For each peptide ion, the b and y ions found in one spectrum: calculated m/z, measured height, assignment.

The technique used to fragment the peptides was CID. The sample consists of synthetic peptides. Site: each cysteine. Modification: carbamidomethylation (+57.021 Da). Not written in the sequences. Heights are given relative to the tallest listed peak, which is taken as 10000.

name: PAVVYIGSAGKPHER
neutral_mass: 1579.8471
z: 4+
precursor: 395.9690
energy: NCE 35
ions:
- mz: 169.097
  intensity: 100
  label: "b2"
- mz: 268.166
  intensity: 200
  label: "b3"
- mz: 294.491
  intensity: 1100
  label: "y8+++"
- mz: 313.498
  intensity: 4299
  label: "y9+++"
- mz: 351.193
  intensity: 1700
  label: "y10+++"
- mz: 362.198
  intensity: 1500
  label: "y6++"
- mz: 367.234
  intensity: 700
  label: "b4"
- mz: 441.220
  intensity: 2800
  label: "y3"
- mz: 469.744
  intensity: 10000
  label: "y9++"
- mz: 471.593
  intensity: 300
  label: "y13+++"
- mz: 526.286
  intensity: 500
  label: "y10++"
- mz: 530.297
  intensity: 7300
  label: "b5"
- mz: 538.273
  intensity: 700
  label: "y4"
- mz: 643.381
  intensity: 1100
  label: "b6"
- mz: 700.403
  intensity: 300
  label: "b7"

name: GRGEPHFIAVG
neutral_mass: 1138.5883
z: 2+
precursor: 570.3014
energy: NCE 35
ions:
- mz: 317.656
  intensity: 300
  label: "b6++"
- mz: 391.191
  intensity: 1400
  label: "b7++"
- mz: 400.194
  intensity: 700
  label: "b4"
- mz: 447.733
  intensity: 3000
  label: "b8++"
- mz: 483.251
  intensity: 10000
  label: "b9++"
- mz: 497.247
  intensity: 200
  label: "b5"
- mz: 506.297
  intensity: 100
  label: "y5"
- mz: 532.785
  intensity: 5601
  label: "b10++"
- mz: 541.791
  intensity: 600
  label: "y10++"
- mz: 634.306
  intensity: 400
  label: "b6"
- mz: 740.409
  intensity: 300
  label: "y7"
- mz: 781.374
  intensity: 500
  label: "b7"
- mz: 894.458
  intensity: 200
  label: "b8"
- mz: 965.495
  intensity: 100
  label: "b9"

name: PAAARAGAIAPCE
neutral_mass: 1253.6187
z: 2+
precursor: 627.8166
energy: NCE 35
ions:
- mz: 308.091
  intensity: 700
  label: "y2"
- mz: 405.144
  intensity: 6299
  label: "y3"
- mz: 425.748
  intensity: 100
  label: "b10++"
- mz: 467.272
  intensity: 200
  label: "b5"
- mz: 474.275
  intensity: 300
  label: "b11++"
- mz: 476.181
  intensity: 2800
  label: "y4"
- mz: 538.310
  intensity: 200
  label: "b6"
- mz: 554.290
  intensity: 1200
  label: "b12++"
- mz: 589.265
  intensity: 200
  label: "y5"
- mz: 595.331
  intensity: 200
  label: "b7"
- mz: 666.368
  intensity: 500
  label: "b8"
- mz: 779.452
  intensity: 3799
  label: "b9"
- mz: 788.361
  intensity: 100
  label: "y8"
- mz: 850.489
  intensity: 10000
  label: "b10"
- mz: 944.462
  intensity: 100
  label: "y9"
- mz: 1086.536
  intensity: 300
  label: "y11"